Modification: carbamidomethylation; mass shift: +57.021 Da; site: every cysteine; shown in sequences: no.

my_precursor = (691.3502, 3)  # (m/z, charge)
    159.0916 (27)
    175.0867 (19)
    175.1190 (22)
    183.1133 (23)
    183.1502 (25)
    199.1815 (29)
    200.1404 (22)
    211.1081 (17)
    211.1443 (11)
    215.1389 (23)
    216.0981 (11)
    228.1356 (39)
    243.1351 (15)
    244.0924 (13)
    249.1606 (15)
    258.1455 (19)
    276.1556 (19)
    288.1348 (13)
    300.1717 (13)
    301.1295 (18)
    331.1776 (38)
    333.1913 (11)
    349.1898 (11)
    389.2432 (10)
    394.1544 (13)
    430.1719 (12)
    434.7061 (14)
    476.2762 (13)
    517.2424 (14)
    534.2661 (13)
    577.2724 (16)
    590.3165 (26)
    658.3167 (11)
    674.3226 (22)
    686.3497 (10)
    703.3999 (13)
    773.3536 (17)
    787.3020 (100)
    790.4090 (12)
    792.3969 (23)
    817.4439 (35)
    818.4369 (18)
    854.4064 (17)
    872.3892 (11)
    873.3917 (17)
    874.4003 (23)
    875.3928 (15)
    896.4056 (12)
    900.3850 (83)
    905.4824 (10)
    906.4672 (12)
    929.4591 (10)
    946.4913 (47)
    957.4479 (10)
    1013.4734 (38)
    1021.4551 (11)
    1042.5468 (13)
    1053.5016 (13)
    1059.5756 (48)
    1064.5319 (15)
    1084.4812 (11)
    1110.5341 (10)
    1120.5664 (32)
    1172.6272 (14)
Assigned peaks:
276.1556 y2 +EK
389.2432 y3 +L
476.2762 y4 +S
590.3165 y5 +N
703.3999 y6 +L
817.4439 y7 +N
946.4913 y8 +E
1059.5756 y9 +L
301.1295 b2 +YH
430.1719 b3 +E
787.3020 b6 +NEN
394.1544 b6²⁺
900.3850 b7 +I
1013.4734 b8 +L
258.1455 y2-H2O
929.4591 y8-NH3
1042.5468 y9-NH3
872.3892 a7
Suggested sequence: YHENENILLENLNSLEK [99%]
Modifications: none
Formula: C90H142N24O32
Mass error: +3.2 ppm
Explained intensity: 40%
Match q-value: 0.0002
Neutral mass: 2071.029 Da

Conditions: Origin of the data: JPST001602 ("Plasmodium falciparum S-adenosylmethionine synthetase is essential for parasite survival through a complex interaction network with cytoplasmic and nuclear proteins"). Cleavage enzyme: trypsin. Dissociation method: HCD.